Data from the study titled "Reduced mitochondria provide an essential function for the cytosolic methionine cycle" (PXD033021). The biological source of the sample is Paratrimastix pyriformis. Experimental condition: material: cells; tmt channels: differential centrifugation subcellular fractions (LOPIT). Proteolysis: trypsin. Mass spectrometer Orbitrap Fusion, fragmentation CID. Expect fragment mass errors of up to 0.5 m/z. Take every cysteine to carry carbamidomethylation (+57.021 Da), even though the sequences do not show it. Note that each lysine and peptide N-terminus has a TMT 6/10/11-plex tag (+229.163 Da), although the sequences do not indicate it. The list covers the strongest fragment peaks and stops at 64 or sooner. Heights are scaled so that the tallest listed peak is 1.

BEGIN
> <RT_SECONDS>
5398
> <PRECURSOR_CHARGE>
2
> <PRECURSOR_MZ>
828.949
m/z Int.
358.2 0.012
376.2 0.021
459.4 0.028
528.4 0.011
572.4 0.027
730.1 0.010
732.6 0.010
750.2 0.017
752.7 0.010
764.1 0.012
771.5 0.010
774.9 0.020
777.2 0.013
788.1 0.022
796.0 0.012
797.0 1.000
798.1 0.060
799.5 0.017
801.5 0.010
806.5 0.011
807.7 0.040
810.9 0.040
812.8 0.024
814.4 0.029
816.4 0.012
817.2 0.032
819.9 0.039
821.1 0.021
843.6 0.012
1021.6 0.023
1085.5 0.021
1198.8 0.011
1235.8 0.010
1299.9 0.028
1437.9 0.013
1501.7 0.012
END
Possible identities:
- QTIGTLCM[+15.9949]MK [possible, 55%]
- QTIGTLCMM[+15.9949]K [possible, 45%]
Protein match: Narbonolide/10-deoxymethynolide synthase PikA1 (PAPYR_8948, A0ABQ8U9J5); Residues: 1205-1214; Species: Paratrimastix pyriformis
Marked peaks for the leading candidate:
376.2: y1
459.4: b2
572.4: b3
814.4: y4
819.9: parent-18(2+)
843.6: b6
1085.5: y7
1299.9: y9